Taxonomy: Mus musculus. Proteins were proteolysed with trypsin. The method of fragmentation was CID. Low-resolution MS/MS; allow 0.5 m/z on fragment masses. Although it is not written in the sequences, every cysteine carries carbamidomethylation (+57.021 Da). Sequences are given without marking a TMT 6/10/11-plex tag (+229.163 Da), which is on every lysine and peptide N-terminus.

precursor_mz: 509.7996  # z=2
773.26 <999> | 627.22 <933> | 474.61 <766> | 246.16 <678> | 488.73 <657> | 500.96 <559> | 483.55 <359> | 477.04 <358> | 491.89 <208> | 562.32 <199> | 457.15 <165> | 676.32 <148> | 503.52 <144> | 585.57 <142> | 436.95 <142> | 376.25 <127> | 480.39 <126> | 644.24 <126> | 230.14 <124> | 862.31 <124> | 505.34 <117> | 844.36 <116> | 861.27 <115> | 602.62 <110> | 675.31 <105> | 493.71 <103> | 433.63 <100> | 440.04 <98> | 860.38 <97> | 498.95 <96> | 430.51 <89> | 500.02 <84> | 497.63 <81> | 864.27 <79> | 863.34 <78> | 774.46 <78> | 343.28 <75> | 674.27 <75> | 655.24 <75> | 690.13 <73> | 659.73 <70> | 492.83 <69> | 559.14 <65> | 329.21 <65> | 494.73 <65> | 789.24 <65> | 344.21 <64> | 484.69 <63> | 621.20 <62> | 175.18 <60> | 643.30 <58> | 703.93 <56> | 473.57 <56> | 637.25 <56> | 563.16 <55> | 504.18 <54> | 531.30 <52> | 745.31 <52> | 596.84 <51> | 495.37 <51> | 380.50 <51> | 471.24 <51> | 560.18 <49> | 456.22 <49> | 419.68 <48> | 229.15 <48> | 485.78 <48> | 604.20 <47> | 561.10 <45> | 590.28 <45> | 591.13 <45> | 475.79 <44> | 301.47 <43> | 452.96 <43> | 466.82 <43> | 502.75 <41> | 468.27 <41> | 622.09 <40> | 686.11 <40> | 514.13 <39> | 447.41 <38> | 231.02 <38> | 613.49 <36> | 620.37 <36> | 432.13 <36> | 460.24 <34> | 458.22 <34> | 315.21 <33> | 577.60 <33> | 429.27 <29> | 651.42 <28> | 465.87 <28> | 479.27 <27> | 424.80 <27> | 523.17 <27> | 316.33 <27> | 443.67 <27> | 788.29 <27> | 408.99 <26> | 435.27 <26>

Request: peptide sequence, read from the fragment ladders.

The neutral mass is 1017.585 Da for the 2+ precursor at m/z 509.7996.

b ladder (N-terminus first), start = proton (1.007):
b1 329.21: +328.20 = V with the terminal +229.16
b2 460.24: +131.03 = M
b3 531.30: +71.06 = A
b4 644.24: +112.94 = L/I
b5 773.26: +129.02 = E
b6 844.36: +71.10 = A
From the end of the b ladder to the whole peptide (MH+, less water): 156.22 = R

This spectrum was matched to VMALEAR, which has a computed mass of 1017.584 Da. Note that the steps do not separate L from I.

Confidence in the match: probable
Fragment matches:
773.26: b5
246.16: y2
500.96: precursor-H2O²⁺
644.24: b4
844.36: b6
559.14: y5
329.21: b1
531.30: b3
432.13: a2
460.24: b2